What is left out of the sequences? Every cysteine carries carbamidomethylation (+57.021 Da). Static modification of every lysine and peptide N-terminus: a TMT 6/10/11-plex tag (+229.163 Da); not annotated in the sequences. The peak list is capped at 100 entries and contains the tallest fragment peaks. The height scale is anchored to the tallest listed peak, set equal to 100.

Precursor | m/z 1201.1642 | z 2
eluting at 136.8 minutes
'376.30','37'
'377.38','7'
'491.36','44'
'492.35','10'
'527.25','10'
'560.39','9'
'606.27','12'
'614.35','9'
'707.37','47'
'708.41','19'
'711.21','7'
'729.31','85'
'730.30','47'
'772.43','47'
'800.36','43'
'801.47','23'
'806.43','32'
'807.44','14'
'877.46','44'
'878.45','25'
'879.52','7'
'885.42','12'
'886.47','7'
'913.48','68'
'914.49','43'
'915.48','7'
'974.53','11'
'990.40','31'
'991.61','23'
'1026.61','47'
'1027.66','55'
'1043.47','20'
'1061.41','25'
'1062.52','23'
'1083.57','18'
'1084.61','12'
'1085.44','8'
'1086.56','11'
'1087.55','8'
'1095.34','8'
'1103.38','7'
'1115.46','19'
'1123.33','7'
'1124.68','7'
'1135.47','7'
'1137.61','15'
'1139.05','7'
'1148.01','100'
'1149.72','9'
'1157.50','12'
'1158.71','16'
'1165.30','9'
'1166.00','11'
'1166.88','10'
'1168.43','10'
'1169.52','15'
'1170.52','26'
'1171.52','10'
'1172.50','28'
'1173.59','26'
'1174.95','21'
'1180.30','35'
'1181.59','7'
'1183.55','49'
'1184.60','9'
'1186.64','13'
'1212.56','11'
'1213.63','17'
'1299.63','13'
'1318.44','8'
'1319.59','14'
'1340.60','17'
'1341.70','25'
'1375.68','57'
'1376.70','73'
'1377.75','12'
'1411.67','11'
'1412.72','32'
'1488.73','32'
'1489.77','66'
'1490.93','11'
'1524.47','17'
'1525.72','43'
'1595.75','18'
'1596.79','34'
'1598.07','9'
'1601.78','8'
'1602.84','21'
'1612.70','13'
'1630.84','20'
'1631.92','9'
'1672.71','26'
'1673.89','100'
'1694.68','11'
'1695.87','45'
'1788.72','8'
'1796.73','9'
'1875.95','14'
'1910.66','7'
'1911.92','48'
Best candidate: SPLSDAILGEQALAVTDDK
Match confidence: 99%
Competing matches: none
Calculated mass: 2400.3154 Da
Error: -0.6 ppm
Bond coverage: 16 of 18
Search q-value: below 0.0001
Organism: Mus musculus
Order not fixed by the main ion series: S1-L3
Annotated peaks:
376.30  y(1)+
491.36  y(2)+
606.27  y(3)+
707.37  y(4)+
806.43  y(5)+
877.46  y(6)+
990.40  y(7)+
1375.68  y(11)+
1488.73  y(12)+
1601.78  y(13)+
527.25  b(3)+
614.35  b(4)+
729.31  b(5)+
800.36  b(6)+
913.48  b(7)+
1026.61  b(8)+
1083.57  b(9)+
1212.56  b(10)+
1340.60  b(11)+
1411.67  b(12)+
1595.75  b(14)+
772.43  a(6)+
885.42  a(7)+ or y(15)-H2O++
1043.47  y(8)-H2O+ or y(18)++
377.38  y(1)+ M+1
492.35  y(2)+ M+1
708.41  y(4)+ M+1
730.30  b(5)+ M+1
807.44  y(5)+ M+1
878.45  y(6)+ M+1
914.49  b(7)+ M+1
1084.61  b(9)+ M+1

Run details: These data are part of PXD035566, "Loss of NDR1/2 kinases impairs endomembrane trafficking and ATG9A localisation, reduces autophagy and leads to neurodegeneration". This one is from Mus musculus. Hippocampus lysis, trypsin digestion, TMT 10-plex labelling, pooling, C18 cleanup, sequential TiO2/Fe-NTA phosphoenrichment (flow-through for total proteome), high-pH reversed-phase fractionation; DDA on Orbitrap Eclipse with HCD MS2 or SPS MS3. Sample details: strain: C57BL/6J background; material: hippocampus; time: postnatal day 20; extract: total proteome (phospho-enrichment flow-through), high-pH reversed-phase fraction; tmt mix: 5 control and 5 Ndr1/2 double knockout hippocampi; fraction: high-pH fraction 4. The digesting enzyme was trypsin. Recorded with CID fragmentation (instrument: Orbitrap Eclipse). Fragment masses are of low resolution, good to about 0.5 m/z.